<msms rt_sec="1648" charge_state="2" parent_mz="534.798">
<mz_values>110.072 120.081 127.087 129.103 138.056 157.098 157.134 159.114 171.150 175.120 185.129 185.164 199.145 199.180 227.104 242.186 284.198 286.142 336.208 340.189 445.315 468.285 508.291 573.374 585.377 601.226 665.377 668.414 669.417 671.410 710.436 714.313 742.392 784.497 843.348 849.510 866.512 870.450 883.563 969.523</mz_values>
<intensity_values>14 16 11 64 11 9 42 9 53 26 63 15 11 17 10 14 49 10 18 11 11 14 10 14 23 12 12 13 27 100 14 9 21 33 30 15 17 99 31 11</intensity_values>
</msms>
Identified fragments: y1 = 175.12, y4 = 508.29, y6 = 742.39, y8 = 870.45, y9 = 969.52, b2 = 199.15, a2 = 171.15, imm F = 120.08
Sequence: VVGASFGYLR - 99%
Modifications: none
Elemental formula: C50H77N13O13
Share of listed intensity explained: 25%
Protein match: Sporulation integral membrane protein YtvI (SAMN02745219_00295, A0A1M6B3M9)

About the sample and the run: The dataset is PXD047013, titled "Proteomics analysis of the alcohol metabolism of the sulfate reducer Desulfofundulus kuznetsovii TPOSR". The origin of the sample is Desulfofundulus sp. TPOSR. Conditions of this sample: strain: TPOSR (DSM 110707); genome: GCF_011393055.1; material: cells; treatment: lactate (20 mM) as electron donor; time: mid-exponential phase. Digested with trypsin. The instrument in this experiment was Orbitrap Exploris 480; ions were fragmented by HCD.